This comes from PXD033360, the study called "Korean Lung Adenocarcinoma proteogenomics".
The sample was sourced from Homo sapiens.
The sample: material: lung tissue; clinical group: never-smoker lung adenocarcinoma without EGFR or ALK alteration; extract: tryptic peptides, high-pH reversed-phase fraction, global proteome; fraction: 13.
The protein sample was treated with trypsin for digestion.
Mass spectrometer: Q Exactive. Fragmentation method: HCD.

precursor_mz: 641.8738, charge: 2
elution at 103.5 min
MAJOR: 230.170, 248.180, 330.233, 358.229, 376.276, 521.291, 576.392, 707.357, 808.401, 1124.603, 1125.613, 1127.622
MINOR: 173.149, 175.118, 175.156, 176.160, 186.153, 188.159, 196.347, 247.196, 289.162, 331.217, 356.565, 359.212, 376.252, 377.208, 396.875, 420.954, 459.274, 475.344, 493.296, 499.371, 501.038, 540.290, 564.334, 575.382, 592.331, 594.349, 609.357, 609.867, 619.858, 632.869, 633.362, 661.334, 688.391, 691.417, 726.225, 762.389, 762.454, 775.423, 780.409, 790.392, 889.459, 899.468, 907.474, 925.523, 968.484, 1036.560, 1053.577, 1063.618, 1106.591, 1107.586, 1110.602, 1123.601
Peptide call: [TMT6plex]-QYADTVK[TMT6plex] (confidence 99%)
Mods: a TMT 6/10/11-plex tag on the N-terminus and a TMT 6/10/11-plex tag on K7 | Calculated mass: 1281.7334 Da | Matched intensity: 62% | Cleavages seen: 6 of 6 | Source protein: Monocyte differentiation antigen CD14 (CD14, P08571) | Location: 81-87 | Taxon: Homo sapiens | Order not fixed by the main ion series: none
Peak identities: cleaved tag at 230.170, a1 at 330.233, b1 at 358.229, y1 at 376.276, y2 at 475.344, a2 at 493.296, b2 at 521.291, a3 at 564.334, y3 at 576.392, b3 at 592.331, p-H2O^2 at 632.869, p-NH3^2 at 633.362, y4 at 691.417, b4 at 707.357, y5 at 762.454, a5 at 780.409, b5-H2O at 790.392, b5 at 808.401, b6-H2O at 889.459, b6 at 907.474, y6 at 925.523